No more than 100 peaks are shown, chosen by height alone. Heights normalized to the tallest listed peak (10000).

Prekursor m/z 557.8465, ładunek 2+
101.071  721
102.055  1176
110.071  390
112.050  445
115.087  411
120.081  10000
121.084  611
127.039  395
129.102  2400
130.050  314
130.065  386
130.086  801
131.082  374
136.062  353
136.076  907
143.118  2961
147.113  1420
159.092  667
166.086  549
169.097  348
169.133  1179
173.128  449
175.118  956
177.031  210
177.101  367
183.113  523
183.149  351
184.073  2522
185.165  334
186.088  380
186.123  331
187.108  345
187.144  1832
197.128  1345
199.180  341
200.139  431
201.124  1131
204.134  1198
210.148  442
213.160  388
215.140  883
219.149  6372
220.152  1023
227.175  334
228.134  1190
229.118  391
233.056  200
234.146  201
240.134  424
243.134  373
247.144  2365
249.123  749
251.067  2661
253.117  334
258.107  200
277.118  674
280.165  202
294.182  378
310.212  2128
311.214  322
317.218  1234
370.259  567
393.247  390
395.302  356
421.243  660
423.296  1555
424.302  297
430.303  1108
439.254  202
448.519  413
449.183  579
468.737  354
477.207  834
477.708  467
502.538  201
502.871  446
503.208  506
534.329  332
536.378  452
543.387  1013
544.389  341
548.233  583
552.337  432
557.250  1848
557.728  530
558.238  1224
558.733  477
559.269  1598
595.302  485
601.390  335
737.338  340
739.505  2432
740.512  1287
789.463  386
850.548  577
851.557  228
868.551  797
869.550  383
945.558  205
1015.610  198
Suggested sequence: VFEPVLLLGK
Confidence: 99%
Chemical formula: C55H91N11O13
Monoisotopic mass: 1113.6798 Da
Precursor error: -1.2 ppm
Explained intensity: 49%
Cleavages seen: 8 of 9
Observed mass: 1113.678 Da
Residues the ladder does not order: P4-V5
Peak identities: imm E at 102.055, imm F at 120.081, imm F isotope at 121.084, y1-H2O at 129.102, y1-NH3 at 130.086, y1 at 147.113, y2-H2O at 186.123, y2-NH3 at 187.108, y2 at 204.134, a2 at 219.149, a2 isotope at 220.152, b2 at 247.144, internal-PVL at 310.212, internal-PVL isotope at 311.214, y3 at 317.218, y7++ at 370.259, internal-PVLL at 423.296, internal-PVLL isotope at 424.302, y4 at 430.303, internal-EPVL at 439.254, internal-PVLLL at 536.378, y5 at 543.387, y5 isotope at 544.389, y7 at 739.505, y7 isotope at 740.512, y8-H2O at 850.548, y8-H2O isotope at 851.557, y8 at 868.551, y8 isotope at 869.550, y9 at 1015.610

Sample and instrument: Sample origin: Chlorella vulgaris. The sample: material: whole cells; treatment: spark discharge; extract: pellet; time: directly processed. Protease for the digest: trypsin. Spectra were acquired by HCD fragmentation; the instrument was Q Exactive.